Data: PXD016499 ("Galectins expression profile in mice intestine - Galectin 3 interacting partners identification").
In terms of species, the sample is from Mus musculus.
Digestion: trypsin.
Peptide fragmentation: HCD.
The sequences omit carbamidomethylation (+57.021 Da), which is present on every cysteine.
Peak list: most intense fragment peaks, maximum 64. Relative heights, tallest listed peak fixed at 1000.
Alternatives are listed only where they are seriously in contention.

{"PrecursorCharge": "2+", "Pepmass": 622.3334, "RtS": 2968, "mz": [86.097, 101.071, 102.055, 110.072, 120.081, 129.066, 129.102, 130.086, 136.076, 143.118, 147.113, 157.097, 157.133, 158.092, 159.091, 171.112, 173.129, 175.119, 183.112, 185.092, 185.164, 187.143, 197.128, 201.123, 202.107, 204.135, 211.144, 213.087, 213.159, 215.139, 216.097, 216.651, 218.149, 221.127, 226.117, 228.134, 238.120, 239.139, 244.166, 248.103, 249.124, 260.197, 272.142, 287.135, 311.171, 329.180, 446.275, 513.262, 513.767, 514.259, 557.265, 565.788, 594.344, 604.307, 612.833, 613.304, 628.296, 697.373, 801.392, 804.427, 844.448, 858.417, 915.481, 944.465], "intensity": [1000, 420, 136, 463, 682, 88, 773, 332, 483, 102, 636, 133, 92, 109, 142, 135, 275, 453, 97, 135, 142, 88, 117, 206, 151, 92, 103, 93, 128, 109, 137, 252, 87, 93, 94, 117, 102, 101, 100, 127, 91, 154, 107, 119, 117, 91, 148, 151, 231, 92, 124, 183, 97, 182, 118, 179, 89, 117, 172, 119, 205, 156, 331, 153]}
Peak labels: 86.097 is Imm-L/I; 101.071 is Imm-Q; 110.072 is Imm-H; 120.081 is Imm-F; 129.102 is y1-18; 130.086 is y1-17; 147.113 is y1; 159.091 is Imm-W; 173.129 is a2; 183.112 is b2-18; 201.123 is b2; 216.097 is internal SQ; 260.197 is y2; 287.135 is internal SQA; 311.171 is b3-18; 329.180 is b3; 446.275 is y3; 513.767 is y8-17^2+; 565.788 is y9^2+; 697.373 is y5; 844.448 is y6; 915.481 is y7
Proposed peptide: LSQAFNHWLK
Reliability: almost certain, 99%
Elemental formula: C59H86N16O14; Calculated monoisotopic mass: 1242.6509 Da; Share of listed intensity explained: 54%; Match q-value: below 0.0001; From protein: Geranylgeranyl pyrophosphate synthase (Ggps1, Q9WTN0); Residues: 31-40; Protein's organism: Mus musculus; Residues the ladder does not order: N6-H7